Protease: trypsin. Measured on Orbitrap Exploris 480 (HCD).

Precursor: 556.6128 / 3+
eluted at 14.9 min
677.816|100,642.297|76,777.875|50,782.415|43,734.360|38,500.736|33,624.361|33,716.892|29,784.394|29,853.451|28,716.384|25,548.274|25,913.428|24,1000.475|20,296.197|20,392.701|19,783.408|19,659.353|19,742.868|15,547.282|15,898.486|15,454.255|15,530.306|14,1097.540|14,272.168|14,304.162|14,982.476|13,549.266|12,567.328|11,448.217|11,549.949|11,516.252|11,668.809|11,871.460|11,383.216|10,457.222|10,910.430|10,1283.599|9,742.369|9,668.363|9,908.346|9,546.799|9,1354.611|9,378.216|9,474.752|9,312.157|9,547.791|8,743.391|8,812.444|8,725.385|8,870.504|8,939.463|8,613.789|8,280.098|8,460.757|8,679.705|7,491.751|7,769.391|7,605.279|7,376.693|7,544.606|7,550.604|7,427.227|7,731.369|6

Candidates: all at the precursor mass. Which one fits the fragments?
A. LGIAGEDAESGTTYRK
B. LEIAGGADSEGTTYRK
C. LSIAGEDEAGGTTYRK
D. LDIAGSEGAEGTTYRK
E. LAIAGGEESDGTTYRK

C

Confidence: confident
Identified fragments: 677.816 -> y13^2; 642.297 -> y12^2; 777.875 -> y15^2; 782.415 -> y7; 734.360 -> y14^2; 853.451 -> y8; 1000.475 -> b11; 296.197 -> b3-H2O; 1097.540 -> y10; 982.476 -> y9; 549.266 -> y10^2; 567.328 -> y4; 668.809 -> y13-H2O^2; 1283.599 -> y12; 668.363 -> y5; 1354.611 -> y13; 725.385 -> y6; 613.789 -> y11^2; 491.751 -> y9^2; 605.279 -> y11-NH3^2; 550.604 -> p-H2O^3; 427.227 -> y8^2